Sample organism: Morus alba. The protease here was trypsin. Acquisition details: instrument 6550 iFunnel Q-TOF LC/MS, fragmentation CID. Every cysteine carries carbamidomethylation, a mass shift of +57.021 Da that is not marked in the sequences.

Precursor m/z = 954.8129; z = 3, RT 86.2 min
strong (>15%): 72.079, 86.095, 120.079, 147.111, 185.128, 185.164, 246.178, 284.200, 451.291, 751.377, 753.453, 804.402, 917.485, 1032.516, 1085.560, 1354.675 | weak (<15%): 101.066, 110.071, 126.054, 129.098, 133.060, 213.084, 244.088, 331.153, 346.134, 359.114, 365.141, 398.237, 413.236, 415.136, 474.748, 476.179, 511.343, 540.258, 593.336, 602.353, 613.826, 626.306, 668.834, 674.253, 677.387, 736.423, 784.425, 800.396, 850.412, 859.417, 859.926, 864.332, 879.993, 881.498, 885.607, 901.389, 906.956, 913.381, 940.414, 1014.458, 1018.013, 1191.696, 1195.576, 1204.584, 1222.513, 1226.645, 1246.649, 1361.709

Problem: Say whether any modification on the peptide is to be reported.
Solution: No modification to report.

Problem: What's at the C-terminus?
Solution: Residue: lysine (K).

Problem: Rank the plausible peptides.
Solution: IAVIENLGATEDQFDTIDLSDNEIVK (99%)

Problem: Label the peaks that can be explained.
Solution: 72.08 = V immonium | 86.10 = L/I immonium | 120.08 = F immonium | 147.11 = y1 | 185.13 = b2 | 246.18 = y2 | 284.20 = b3 | 413.24 = int. AVIE | 602.35 = y5 | 736.42 = b7-NH3 | 753.45 = b7 | 804.40 = y7 | 881.50 = b9 | 917.49 = y8 | 1032.52 = y9 | 1226.65 = b12 | 1246.65 = y11 | 1354.68 = b13

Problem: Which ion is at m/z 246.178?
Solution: m/z: 246.178 | Ion: y2 | Description: the last 2 residues (VK), charge 1+

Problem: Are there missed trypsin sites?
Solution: No.